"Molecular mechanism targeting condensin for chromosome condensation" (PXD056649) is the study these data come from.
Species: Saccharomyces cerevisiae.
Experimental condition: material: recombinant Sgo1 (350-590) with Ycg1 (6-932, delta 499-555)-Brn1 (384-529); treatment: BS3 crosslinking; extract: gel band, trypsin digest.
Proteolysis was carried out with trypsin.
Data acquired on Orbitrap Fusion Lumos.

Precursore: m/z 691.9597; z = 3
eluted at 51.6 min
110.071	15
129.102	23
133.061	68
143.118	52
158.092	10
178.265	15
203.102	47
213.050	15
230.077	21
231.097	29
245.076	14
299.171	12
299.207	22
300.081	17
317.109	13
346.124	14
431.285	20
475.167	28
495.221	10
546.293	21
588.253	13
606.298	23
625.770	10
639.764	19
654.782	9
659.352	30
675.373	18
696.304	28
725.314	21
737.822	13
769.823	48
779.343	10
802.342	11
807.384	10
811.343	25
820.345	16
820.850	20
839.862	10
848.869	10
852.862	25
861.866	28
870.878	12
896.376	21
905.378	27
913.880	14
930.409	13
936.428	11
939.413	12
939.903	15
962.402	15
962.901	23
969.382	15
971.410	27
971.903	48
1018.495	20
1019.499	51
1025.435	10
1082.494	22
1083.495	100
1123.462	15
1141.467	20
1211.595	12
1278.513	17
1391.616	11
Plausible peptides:
#1 TEDEIHEDTAHLM[+15.9949]TTSNN (0.99)
Modified residues: oxidation on M13
Molecular formula: C82H128N24O37S
Calculated mass: 2072.8593 Da
Explained intensity: 52%
Bonds covered: 13 of 17
From protein: Shugoshin (SGO1, Q08490)
Precursor neutral mass: 2072.857 Da
Marked peaks: immonium H at 110.071, y1 at 133.061, a2 at 203.102, y2-NH3 at 230.077, b2 at 231.097, internal-ED at 245.076, y3-NH3 at 317.109, b3 at 346.124, b4 at 475.167, internal-DEIH at 495.221, b5 at 588.253, b11++ at 639.764, b12++ at 696.304, b6 at 725.314, b13++ at 769.823, b14-H2O++ at 811.343, b14++ at 820.345, b14++ isotope at 820.850, b15-H2O++ at 861.866, b15++ at 870.878, b16-H2O++ at 905.378, y16-NH3++ at 913.880, b17-H2O++ at 962.402, b17-NH3++ at 962.901, b8 at 969.382, b17++ at 971.410, b17++ isotope at 971.903, b10-H2O at 1123.462, b10 at 1141.467, b11 at 1278.513, b12 at 1391.616